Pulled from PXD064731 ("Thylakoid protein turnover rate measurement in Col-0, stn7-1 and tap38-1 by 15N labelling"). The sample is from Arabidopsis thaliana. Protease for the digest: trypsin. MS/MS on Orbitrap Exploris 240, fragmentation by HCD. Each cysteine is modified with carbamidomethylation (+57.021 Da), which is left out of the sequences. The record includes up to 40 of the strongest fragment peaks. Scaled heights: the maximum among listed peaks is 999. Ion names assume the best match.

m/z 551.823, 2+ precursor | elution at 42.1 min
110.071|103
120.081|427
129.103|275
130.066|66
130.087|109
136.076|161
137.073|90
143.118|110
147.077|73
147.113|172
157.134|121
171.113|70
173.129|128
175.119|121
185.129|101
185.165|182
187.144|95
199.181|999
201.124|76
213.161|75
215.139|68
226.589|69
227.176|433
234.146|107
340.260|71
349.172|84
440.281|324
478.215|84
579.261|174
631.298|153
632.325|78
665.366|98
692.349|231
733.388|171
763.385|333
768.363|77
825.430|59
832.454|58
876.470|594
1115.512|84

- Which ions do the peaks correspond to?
  147.113 y(1) +K | 234.146 y(2) +S | 349.172 y(3) +D | 478.215 y(4) +E | 579.261 y(5) +T | 692.349 y(6) +L | 763.385 y(7) +A | 876.470 y(8) +L | 227.176 b(2) +LI | 340.260 b(3) +L | 129.103 y(1)-H2O | 130.087 y(1)-NH3 | 199.181 a(2) | 157.134 internal-LA-CO | 185.129 internal-LA | 187.144 internal-LT-CO | 215.139 internal-LT

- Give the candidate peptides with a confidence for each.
  LILALTEDSK
Probability: 99%

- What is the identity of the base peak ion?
  Peak m/z 199.181 -> a(2): the first 2 residues (LI), charge 1+, minus CO.

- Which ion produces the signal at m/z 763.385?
  Identity of m/z 763.385: y(7) - the last 7 residues (ALTEDSK), charge 1+.